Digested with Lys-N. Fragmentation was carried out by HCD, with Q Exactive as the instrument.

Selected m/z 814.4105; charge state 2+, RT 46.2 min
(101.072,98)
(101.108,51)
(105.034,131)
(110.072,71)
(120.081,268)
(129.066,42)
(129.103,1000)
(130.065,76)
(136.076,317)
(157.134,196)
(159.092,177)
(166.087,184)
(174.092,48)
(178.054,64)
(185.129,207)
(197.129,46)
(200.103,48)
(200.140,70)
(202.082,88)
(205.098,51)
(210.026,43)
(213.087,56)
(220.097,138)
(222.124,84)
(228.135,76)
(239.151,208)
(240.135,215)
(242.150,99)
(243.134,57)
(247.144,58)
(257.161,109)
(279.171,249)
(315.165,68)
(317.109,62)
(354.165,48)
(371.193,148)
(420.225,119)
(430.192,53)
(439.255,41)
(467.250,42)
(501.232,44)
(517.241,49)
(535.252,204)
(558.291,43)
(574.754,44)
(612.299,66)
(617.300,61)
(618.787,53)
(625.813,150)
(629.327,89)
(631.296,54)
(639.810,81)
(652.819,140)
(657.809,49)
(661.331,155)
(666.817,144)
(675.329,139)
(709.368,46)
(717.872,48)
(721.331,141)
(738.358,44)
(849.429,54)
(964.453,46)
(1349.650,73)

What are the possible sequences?
1. KQYDWKDSNLALF, probability 0.99

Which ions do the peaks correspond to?
imm. Q at 101.072; a(1) at 101.108; imm. F at 120.081; imm. Y at 136.076; int LA-CO at 157.134; imm. W at 159.092; y(1) at 166.087; int LA at 185.129; int NL-CO at 200.140; int SN at 202.082; int NL at 228.135; b(2)-H2O at 239.151; b(2)-NH3 at 240.135; b(2) at 257.161; y(2) at 279.171; int SNL at 315.165; int DSN at 317.109; b(3) at 420.225; int DSNL at 430.192; b(4)-H2O at 517.241; b(4) at 535.252; b(9)-NH3++ at 574.754; b(10)-NH3++ at 631.296; b(10)++ at 639.810; b(11)-NH3++ at 666.817; b(11)++ at 675.329; b(5) at 721.331; b(6) at 849.429; b(7) at 964.453; b(11) at 1349.650

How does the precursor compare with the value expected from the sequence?
Referenced to the computed m/z of 814.4094, the error is +1.4 ppm.